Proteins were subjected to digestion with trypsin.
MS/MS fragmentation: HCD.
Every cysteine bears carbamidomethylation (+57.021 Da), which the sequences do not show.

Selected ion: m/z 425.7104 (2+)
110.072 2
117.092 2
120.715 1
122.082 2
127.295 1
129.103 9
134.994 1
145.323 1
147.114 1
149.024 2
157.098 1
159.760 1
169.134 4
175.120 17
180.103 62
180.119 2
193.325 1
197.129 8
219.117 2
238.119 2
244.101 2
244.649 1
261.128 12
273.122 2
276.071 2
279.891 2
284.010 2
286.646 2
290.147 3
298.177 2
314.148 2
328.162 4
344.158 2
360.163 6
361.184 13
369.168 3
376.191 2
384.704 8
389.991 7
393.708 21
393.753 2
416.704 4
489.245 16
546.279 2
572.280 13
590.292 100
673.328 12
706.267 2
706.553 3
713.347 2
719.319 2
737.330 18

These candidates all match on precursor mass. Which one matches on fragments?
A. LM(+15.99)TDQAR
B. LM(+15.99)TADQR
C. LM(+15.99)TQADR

C, sequence LM(+15.99)TQADR. Matched b and y ions per candidate: 6 for A, 6 for B and 8 for C.

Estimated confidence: 99%
Ions assigned: y1 = 175.120 | b2-CH4SO = 197.129 | b2 = 261.128 | y2-NH3 = 273.122 | y5-H2O(2+) = 286.646 | y2 = 290.147 | b3-CH4SO = 298.177 | y6-H2O(2+) = 360.163 | y3 = 361.184 | y6(2+) = 369.168 | prec-CH4SO(2+) = 393.708 | prec-H2O(2+) = 416.704 | y4 = 489.245 | y5-H2O = 572.280 | y5 = 590.292 | y6-CH4SO = 673.328 | y6-H2O = 719.319 | y6 = 737.330